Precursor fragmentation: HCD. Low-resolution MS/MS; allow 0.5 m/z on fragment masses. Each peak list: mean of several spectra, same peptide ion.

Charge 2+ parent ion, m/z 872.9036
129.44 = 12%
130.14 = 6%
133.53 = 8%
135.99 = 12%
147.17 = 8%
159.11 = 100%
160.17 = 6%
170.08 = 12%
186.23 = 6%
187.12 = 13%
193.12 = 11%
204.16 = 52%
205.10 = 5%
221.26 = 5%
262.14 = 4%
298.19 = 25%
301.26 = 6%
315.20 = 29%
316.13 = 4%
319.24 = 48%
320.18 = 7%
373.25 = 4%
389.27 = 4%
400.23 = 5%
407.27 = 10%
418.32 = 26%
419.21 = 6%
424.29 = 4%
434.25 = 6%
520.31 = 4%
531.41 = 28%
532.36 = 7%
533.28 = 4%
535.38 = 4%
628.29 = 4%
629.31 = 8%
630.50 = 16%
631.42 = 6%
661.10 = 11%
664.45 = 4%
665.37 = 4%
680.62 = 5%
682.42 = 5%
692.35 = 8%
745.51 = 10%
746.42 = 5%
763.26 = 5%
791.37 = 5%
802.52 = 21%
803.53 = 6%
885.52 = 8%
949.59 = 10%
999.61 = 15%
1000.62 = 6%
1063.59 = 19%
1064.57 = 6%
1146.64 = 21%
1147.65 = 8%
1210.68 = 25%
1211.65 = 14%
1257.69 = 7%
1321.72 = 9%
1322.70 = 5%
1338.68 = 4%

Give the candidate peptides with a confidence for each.
GYWQFNM[Oxidation]GDVLVDGK - high

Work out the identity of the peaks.
y1+ = 147.17, y2+ = 204.16, y3+ = 319.24, y4+ = 418.32, y5+ = 531.41, y6+ = 630.50, y7+ = 745.51, y7++ = 373.25, y8+ = 802.52, y9+ = 949.59, y10+ = 1063.59, y11+ = 1210.68, y12+ = 1338.68, b2+ = 221.26, b3+ = 407.27, b4+ = 535.38, b5+ = 682.42, y1-NH3+ = 130.14, y2-H2O+ = 186.23, y2-NH3+ = 187.12, y3-H2O+ = 301.26, y4-H2O+ = 400.23, y12-NH3+ = 1321.72, y12-H2O++ = 661.10, b3-H2O+ = 389.27, b5-H2O+ = 664.45, a2+ = 193.12, Y immonium = 135.99, W immonium = 159.11, y4+ isotope = 419.21, y6+ isotope = 631.42, y7+ isotope = 746.42, y8+ isotope = 803.53, y10+ isotope = 1064.57, y11+ isotope = 1211.65, y12-NH3+ isotope = 1322.70

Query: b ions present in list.
b2, b3, b4 and b5.

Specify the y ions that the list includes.
y1, y2, y3, y4, y5, y6, y7, y8, y9, y10, y11 and y12.